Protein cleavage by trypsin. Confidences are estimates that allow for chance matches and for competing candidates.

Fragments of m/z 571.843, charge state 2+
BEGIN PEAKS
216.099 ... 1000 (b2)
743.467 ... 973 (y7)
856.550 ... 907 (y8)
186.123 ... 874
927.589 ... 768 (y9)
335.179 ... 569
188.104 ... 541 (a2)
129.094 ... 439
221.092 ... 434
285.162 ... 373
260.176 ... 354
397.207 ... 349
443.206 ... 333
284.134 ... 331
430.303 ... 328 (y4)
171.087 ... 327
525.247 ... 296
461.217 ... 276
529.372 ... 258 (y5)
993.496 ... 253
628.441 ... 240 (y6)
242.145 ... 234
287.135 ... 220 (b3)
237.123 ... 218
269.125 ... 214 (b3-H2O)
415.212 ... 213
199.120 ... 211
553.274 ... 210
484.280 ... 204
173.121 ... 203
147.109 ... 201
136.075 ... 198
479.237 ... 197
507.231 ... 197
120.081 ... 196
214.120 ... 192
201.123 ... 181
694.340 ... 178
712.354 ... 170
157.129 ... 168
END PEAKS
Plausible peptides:
1) NTAIDVVGILK, 99%
Elemental formula: C51H91N13O16
Share of listed intensity explained: 39%
Bond coverage: 6 of 10
Neutral mass: 1141.671 Da
Residues whose order the peaks leave open: N1-T2, G8-K11